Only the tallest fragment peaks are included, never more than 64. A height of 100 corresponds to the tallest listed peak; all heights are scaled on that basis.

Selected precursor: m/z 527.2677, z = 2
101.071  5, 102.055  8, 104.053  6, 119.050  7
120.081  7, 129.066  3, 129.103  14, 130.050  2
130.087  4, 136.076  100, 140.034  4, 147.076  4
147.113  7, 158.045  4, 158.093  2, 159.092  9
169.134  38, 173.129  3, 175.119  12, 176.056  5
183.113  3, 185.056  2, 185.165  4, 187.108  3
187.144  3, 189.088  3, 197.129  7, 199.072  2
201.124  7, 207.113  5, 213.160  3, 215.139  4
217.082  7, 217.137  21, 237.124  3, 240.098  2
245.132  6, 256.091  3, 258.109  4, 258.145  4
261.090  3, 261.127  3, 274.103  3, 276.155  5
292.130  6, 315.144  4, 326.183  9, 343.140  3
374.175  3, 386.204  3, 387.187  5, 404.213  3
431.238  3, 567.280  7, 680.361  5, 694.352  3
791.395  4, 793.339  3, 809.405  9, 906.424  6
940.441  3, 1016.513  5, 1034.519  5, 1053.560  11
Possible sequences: {"LMEIYQEK": 0.99}
Formula: C47H76N10O15S
Calculated mass: 1052.5212 Da
Error: -0.4 ppm
Explained intensity: 52%
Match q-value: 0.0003
Protein match: Stalled ribosome sensor GCN1 (GCN1, Q92616)
Organism: Homo sapiens
Precursor neutral mass: 1052.521 Da
Order not shown by the fragments: none
Fragment ions:
| m/z | ion |
|---|---|
| 101.071 | Q immonium |
| 102.055 | E immonium |
| 104.053 | M immonium |
| 129.103 | y1-H2O |
| 130.087 | y1-NH3 |
| 136.076 | Y immonium |
| 147.113 | y1 |
| 217.137 | a2 |
| 240.098 | internal QE-H2O |
| 245.132 | b2 |
| 258.109 | internal QE |
| 258.145 | y2-H2O |
| 261.090 | internal ME |
| 276.155 | y2 |
| 292.130 | internal YQ |
| 374.175 | b3 |
| 386.204 | y3-H2O |
| 387.187 | y3-NH3 |
| 404.213 | y3 |
| 567.280 | y4 |
| 680.361 | y5 |
| 791.395 | y6-H2O |
| 809.405 | y6 |
| 940.441 | y7 |

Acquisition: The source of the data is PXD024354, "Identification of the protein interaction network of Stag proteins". Organism of origin: Homo sapiens. Sample details: strain: HCT116 RAD21-mAID-mClover OsTIR1; material: chromatin-bound protein immunoprecipitate. Cleaved with trypsin. Measured on Q Exactive. These are deconvoluted peaks, so an ion of higher charge, the precursor included, can appear at its 1+ m/z.